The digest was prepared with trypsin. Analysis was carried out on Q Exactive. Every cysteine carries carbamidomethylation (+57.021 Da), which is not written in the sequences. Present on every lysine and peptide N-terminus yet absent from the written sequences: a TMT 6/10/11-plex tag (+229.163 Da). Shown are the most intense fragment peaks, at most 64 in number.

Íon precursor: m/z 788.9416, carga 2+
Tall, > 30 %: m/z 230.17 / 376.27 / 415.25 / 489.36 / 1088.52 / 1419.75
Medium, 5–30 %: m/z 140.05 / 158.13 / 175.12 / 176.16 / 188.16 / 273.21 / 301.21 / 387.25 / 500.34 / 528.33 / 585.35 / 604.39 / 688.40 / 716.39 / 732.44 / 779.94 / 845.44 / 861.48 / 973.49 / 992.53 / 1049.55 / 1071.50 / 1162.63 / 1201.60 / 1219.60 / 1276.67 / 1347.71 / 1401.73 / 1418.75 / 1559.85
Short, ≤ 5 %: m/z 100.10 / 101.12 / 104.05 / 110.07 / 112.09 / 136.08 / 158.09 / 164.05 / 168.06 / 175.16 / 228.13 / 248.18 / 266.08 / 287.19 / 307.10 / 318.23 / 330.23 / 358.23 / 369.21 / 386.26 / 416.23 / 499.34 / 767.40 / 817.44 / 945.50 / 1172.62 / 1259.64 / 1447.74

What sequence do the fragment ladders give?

Precursor m/z = 788.9416, charge = 2+, neutral mass = 1575.869 Da.

The y ions, taken from the C-terminus, build up from water plus a proton (19.018):
y1 376.27: +357.25 = K(+229.16)
y2 489.36: +113.09 = L/I
y3 604.39: +115.03 = D
y4 732.44: +128.05 = Q
y5 861.48: +129.04 = E
y6 992.53: +131.05 = M
y7 1049.55: +57.02 = G
y8 1162.63: +113.08 = L/I
y9 1276.67: +114.04 = N
From: last y ion; to: whole peptide (MH+); difference: 300.21 = A with the terminal +229.16

We read the b series from the N-terminus, starting from a proton (1.007):
b1 301.21: +300.20 = A with the terminal +229.16
b2 415.25: +114.04 = N
b3 528.33: +113.08 = L/I
b4 585.35: +57.02 = G
b5 716.39: +131.04 = M
b6 845.44: +129.05 = E
b7 973.49: +128.05 = Q
b8 1088.52: +115.03 = D
b9 1201.60: +113.08 = L/I
Interval from the last b ion to the full peptide (MH+ less H2O): 357.27 = K(+229.16)

ANLGMEQDIK matches; calculated mass 1575.870 Da. The steps do not tell L from I, so the letters chosen there are not shown by the ladders.

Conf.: 99%
Interpreted peaks: 376.27 y1, 489.36 y2, 604.39 y3, 732.44 y4, 861.48 y5, 992.53 y6, 1049.55 y7, 1162.63 y8, 1276.67 y9, 301.21 b1, 415.25 b2, 528.33 b3, 585.35 b4, 716.39 b5, 845.44 b6, 973.49 b7, 1088.52 b8, 1201.60 b9, 1259.64 y9-NH3, 1071.50 b8-NH3, 273.21 a1, 387.25 a2, 500.34 a3, 688.40 a5, 817.44 a6, 945.50 a7, 779.94 precursor-H2O++, 228.13 internal NL, 104.05 imm M, 230.17 tag ion